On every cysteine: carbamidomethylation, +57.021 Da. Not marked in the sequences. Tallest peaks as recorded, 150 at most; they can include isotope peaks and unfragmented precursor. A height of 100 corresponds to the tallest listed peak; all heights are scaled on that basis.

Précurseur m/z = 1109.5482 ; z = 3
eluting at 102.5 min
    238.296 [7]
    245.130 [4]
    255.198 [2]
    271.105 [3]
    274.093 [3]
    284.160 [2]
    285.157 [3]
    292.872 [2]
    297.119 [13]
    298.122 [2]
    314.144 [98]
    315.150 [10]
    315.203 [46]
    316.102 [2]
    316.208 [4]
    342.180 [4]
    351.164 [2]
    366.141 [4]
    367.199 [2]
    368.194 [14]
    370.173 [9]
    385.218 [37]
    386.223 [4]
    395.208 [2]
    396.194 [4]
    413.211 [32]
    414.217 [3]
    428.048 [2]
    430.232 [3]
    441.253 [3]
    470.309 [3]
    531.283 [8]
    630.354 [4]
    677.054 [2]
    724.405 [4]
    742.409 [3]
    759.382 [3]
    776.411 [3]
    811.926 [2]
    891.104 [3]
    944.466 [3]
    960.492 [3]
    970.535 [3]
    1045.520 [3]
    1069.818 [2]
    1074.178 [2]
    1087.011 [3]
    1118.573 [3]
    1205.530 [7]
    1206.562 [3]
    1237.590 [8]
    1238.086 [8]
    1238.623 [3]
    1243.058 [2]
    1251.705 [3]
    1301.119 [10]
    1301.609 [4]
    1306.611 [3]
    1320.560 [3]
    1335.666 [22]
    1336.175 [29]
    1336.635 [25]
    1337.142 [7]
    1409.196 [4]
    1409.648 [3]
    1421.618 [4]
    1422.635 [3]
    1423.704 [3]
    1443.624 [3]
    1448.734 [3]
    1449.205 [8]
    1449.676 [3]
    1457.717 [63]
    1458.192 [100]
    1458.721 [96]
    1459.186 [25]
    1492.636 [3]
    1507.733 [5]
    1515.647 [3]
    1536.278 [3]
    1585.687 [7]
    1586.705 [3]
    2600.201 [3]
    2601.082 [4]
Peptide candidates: {"AQNVPFPVSTLVEFVIAATDCTGQEVTDPAK, carrying a sodium ion in place of a proton (+21.982 Da) at an undetermined site": 0.90}
Matched peaks: internal PF 245.130 | internal PVS 284.160 | b3-17 297.119 | b3-17+i 298.122 | b3 314.144 | b3+i 315.150 | y3 315.203 | y3+i 316.208 | internal QNV 342.180 | a4 385.218 | a4+i 386.223 | b4-18 395.208 | b4-17 396.194 | b4 413.211 | b4+i 414.217 | y4 430.232 | internal VPFP 441.253 | y5 531.283 | y6 630.354 | y7 759.382 | y9 944.466 | y10 1045.520 | y20^2 1087.011 | y11 1205.530 | y23^2 1237.590 | y23^2+i 1238.086 | y12 1320.560 | y25^2 1335.666 | y25^2+i 1336.175 | y26^2 1409.196 | y13 1421.618 | y27-18^2 1448.734 | y27-17^2 1449.205 | y27^2 1457.717 | y14 1492.636

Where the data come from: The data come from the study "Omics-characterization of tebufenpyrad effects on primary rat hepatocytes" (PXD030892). Sampled organism(s): Rattus norvegicus. The sample: treatment: vehicle (DMSO); dose: 0 µM (1% DMSO); time: 24 h. The proteins had been digested by trypsin. Data were collected on Q Exactive.